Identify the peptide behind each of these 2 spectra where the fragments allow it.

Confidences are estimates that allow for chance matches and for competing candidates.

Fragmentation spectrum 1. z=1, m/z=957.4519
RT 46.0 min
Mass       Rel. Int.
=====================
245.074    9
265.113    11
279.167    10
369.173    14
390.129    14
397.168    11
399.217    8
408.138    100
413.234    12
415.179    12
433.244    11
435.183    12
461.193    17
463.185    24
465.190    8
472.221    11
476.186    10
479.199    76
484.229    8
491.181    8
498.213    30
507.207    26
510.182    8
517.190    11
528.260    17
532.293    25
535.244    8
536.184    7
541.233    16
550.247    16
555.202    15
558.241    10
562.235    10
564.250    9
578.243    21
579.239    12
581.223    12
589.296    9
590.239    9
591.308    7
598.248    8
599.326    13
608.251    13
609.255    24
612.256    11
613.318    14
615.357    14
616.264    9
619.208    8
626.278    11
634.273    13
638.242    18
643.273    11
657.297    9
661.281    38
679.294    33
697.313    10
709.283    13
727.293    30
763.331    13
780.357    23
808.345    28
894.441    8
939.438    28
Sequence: YEDVATFL
Estimated probability: 0.65
Runners-up: YDEVTAFL 0.30
Neutral mass: 956.445 Da
Ion assignments under the best match:
- 279.167: y2
- 408.138: b3
- 507.207: b4
- 578.243: b5
- 679.294: b6
- 433.244: y4-H2O
- 661.281: b6-H2O
- 808.345: b7-H2O
- 550.247: a5
- 939.438: p-H2O
- 415.179: int(EDVA)
- 579.239: b5 isotope

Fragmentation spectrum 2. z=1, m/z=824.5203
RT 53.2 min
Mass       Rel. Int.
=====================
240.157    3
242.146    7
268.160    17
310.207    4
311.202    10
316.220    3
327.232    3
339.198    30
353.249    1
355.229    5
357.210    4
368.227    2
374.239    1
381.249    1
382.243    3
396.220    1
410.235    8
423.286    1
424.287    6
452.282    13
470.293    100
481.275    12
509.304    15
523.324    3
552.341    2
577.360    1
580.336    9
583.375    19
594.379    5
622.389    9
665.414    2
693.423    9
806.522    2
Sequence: AAVIPGLAL
Estimated probability: 0.50
Runners-up: GLALPGLAL 0.45
Neutral mass: 823.513 Da
Ion assignments under the best match:
- 316.220: y3
- 470.293: y5
- 583.375: y6
- 242.146: b3
- 355.229: b4
- 452.282: b5
- 509.304: b6
- 622.389: b7
- 693.423: b8
- 327.232: a4
- 424.287: a5
- 268.160: int(IPG)
- 310.207: int(VIP)
- 339.198: int(PGLA)
- 381.249: int(AVIP)

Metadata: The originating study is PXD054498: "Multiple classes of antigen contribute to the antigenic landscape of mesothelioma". The sample was sourced from Homo sapiens. A protease was not used on the sample before the peptides were measured. Instrument of acquisition: Bruker Daltonics timsTOF series.